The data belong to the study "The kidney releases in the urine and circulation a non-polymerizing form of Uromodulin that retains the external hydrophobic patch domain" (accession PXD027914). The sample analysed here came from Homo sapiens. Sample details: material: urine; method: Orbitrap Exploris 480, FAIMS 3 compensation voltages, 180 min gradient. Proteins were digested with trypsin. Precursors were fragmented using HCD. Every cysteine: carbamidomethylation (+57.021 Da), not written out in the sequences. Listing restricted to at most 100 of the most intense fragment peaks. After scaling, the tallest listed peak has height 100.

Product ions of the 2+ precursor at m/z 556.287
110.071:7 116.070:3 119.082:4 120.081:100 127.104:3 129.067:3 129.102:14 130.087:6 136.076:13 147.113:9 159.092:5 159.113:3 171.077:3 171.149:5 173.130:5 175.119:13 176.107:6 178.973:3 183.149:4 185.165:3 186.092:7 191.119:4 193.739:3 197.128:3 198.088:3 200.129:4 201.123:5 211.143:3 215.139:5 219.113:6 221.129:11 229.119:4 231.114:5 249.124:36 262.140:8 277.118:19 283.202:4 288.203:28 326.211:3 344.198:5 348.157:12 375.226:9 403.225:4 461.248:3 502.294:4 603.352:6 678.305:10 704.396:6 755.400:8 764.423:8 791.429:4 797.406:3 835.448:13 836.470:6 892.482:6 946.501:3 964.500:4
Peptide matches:
1. FEAFEILDK	almost certain
Chemical formula: C53H78N10O16 | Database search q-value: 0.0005 | Taxon: Homo sapiens | Termini: one end was not made by the enzyme | Stretches of unproven order: F4-I6
Peak labels: 120.081 -> F immonium | 249.124 -> a2 | 277.118 -> b2 | 129.102 -> y1-18 | 835.448 -> y7 | 348.157 -> b3 | 375.226 -> y3 | 147.113 -> y1 | 262.140 -> y2 | 764.423 -> y6 | 130.087 -> y1-17 | 219.113 -> int AF | 201.123 -> int LD-28 | 964.500 -> y8 | 229.119 -> int LD | 191.119 -> int AF-28 | 946.501 -> y8-18